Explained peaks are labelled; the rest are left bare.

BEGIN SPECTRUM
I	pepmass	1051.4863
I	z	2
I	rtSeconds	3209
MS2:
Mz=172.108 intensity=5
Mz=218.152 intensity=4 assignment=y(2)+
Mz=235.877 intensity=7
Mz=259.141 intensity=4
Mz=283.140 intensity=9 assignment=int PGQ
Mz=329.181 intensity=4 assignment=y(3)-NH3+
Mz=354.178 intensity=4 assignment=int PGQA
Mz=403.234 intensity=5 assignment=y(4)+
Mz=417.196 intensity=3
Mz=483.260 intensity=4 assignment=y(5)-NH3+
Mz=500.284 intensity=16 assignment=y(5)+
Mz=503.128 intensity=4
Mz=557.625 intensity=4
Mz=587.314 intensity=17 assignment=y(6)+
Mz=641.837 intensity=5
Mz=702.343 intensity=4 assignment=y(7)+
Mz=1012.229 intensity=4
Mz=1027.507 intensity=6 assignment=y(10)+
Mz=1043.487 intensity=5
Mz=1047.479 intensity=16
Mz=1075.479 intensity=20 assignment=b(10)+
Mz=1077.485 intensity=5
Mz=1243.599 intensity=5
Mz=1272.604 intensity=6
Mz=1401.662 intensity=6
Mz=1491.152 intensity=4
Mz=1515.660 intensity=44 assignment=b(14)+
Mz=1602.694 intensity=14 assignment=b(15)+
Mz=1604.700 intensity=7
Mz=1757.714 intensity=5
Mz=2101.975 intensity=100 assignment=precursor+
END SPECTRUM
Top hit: WASSREETGAPVEDSPGQAK - strong
Theoretical neutral mass: 2100.9712 Da; Precursor mass error: -6.3 ppm; Explained intensity: 72%; Bonds covered: 6 of 19; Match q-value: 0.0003; Source protein: Secretogranin-1 (Chgb, O35314); Residues: 97-116; Order not shown by the fragments: W1-A10, P11-E13, G17-Q18, A19-K20

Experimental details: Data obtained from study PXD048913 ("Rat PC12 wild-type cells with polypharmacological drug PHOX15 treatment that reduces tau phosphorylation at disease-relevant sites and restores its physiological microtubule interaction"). Origin (species): Rattus norvegicus. NGF-differentiated PC12 cells were lysed in 8 M urea, reduced, alkylated and digested with trypsin/Lys-C; phosphopeptides were enriched with TiO2. Nano-LC on a PepMap C18 column, 180 min gradient, Q Exactive, label-free quantification. Protease used: trypsin. Data acquired on Q Exactive.